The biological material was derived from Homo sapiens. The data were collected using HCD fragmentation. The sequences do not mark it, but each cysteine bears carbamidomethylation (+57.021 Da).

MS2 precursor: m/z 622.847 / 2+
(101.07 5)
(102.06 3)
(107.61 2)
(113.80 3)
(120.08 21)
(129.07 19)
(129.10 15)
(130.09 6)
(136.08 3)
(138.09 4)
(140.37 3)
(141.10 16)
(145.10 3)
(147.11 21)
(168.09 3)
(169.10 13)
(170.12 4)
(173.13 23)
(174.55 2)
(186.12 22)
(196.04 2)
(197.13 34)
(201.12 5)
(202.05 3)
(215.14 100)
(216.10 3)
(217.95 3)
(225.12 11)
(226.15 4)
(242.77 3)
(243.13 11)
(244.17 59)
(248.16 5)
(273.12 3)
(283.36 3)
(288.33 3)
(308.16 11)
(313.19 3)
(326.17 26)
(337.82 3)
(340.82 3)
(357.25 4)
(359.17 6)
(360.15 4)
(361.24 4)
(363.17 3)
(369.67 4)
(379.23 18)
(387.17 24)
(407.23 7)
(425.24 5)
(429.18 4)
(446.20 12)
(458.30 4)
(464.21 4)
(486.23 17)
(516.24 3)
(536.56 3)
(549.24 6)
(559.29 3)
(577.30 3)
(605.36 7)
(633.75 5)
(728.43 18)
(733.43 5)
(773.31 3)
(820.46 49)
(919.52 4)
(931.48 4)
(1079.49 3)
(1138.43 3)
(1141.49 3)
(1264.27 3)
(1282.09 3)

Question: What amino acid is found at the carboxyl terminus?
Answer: Lysine, written K.

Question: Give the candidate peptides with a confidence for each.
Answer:
#1 [Gln->pyro-Glu]-QLTVSQFTLPK - very strong

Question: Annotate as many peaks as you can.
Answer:
147.11 y1
244.17 y2
357.25 y3
458.30 y4
605.36 y5
733.43 y6
820.46 y7
919.52 y8
225.12 b2
326.17 b3
425.24 b4
129.10 y1-H2O
130.09 y1-NH3
226.15 y2-H2O
308.16 b3-H2O
407.23 b4-H2O
197.13 a2
363.17 int(SQF)
464.21 int(SQFT)
101.07 Q immonium
120.08 F immonium